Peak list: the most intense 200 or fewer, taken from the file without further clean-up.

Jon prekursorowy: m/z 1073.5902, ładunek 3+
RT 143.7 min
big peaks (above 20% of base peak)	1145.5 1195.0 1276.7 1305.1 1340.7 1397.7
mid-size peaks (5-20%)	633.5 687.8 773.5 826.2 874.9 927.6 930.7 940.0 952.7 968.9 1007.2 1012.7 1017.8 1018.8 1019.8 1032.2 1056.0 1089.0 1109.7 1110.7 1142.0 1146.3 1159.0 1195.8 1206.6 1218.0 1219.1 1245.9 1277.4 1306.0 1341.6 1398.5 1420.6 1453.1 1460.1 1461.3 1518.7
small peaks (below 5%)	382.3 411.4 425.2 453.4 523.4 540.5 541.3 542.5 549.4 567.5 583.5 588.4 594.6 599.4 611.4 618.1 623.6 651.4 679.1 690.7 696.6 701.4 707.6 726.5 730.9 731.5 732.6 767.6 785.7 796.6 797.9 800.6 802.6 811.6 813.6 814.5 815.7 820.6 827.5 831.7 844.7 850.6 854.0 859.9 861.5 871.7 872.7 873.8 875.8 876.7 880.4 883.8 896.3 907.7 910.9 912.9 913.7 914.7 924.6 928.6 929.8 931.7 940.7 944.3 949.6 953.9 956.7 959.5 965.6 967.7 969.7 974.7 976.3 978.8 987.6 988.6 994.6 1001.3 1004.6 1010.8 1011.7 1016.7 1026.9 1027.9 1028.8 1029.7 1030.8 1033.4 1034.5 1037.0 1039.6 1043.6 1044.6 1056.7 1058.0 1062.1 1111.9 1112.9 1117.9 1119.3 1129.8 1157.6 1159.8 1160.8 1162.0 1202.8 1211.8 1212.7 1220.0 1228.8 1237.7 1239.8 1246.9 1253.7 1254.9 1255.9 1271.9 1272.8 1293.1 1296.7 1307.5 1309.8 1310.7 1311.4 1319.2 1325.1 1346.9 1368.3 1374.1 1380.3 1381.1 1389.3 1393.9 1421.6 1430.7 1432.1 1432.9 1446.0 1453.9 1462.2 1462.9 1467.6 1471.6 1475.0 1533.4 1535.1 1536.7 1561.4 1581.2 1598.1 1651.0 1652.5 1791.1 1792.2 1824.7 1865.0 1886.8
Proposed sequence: LALQNAGYVINAIQVGGYKPSTVIDFEIPK
Estimated confidence: firm
Modified residues: none | Elemental formula: C149H236N36O43 | Monoisotopic mass: 3217.7387 Da | Backbone bonds with an ion: 11 of 29 | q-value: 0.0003 | Species: Bacillus subtilis
What each peak is:
y15++ 826.2
y7 861.5
b9 or y17-H2O++ 930.7
y27-H2O+++ or y27-NH3+++ 968.9
y28+++ 1012.7
y20++ 1089.0
y21++ 1145.5
b11 1157.6
y22++ 1195.0
y11 1245.9
y11 M+1 1246.9
y23++ 1276.7
y24++ 1305.1
y26++ 1397.7

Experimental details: Sample: Bacillus subtilis subsp. subtilis str. 168. It compares small protein enrichment on small-pore solid phase material, alternative proteases to trypsin (Lys-C, Arg-C, chymotrypsin) and a proteogenomic search database, and applies the protocol to cells grown under 14 conditions. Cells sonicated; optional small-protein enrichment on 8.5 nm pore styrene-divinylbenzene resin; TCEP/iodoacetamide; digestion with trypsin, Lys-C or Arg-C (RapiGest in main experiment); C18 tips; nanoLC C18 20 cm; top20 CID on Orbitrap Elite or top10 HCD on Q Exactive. Sample details: strain: 168 trp+; material: cells; extract: trypsin digest; method: LTQ Orbitrap Elite, CID. Enzyme used for proteolysis: trypsin. Fragmentation method: CID. Expect fragment mass errors of up to 0.5 m/z.